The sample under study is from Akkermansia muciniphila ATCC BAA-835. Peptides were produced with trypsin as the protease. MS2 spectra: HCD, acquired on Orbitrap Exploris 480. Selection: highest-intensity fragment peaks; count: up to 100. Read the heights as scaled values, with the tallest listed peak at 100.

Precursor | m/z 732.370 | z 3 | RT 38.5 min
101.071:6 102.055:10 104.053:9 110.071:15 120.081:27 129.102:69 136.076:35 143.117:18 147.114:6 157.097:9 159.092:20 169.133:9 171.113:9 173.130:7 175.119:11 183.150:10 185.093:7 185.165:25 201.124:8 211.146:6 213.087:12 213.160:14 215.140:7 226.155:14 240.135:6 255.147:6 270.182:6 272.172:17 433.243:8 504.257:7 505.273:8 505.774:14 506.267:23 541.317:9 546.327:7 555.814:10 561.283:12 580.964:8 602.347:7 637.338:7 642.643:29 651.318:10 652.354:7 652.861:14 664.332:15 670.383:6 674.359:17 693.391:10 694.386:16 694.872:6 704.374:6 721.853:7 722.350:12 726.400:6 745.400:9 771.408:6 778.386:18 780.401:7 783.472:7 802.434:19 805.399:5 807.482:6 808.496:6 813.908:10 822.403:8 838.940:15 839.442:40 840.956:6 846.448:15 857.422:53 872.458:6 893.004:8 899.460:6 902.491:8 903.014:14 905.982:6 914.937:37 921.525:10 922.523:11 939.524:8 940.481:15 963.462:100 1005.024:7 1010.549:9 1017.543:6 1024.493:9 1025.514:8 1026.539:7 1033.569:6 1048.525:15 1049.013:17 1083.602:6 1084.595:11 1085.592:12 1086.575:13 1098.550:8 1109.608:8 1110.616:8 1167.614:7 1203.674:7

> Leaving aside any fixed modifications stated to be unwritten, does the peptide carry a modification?
No, nothing to report.

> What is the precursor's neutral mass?
With 1.00728 as the proton mass, (m/z − 1.00728) × 3 = 2194.088 Da.

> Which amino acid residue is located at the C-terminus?
R (arginine).

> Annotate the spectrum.
175.12  y1
504.26  y5
651.32  y6
1024.49  y9
664.33  y11(2+)
721.85  y12(2+)
778.39  y13(2+)
813.91  y14(2+)
857.42  y15(2+)
914.94  y16(2+)
963.46  y17(2+)
642.64  y17(3+)
1048.53  y19(2+)
157.10  b2
270.18  b3
805.40  y14-17(2+)
129.10  a2
101.07  Imm-Q
102.06  Imm-E
120.08  Imm-F
722.35  y12(2+) isotope

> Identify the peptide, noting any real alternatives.
1. VGLPDSAIDRFPFEFSGGQR - 99%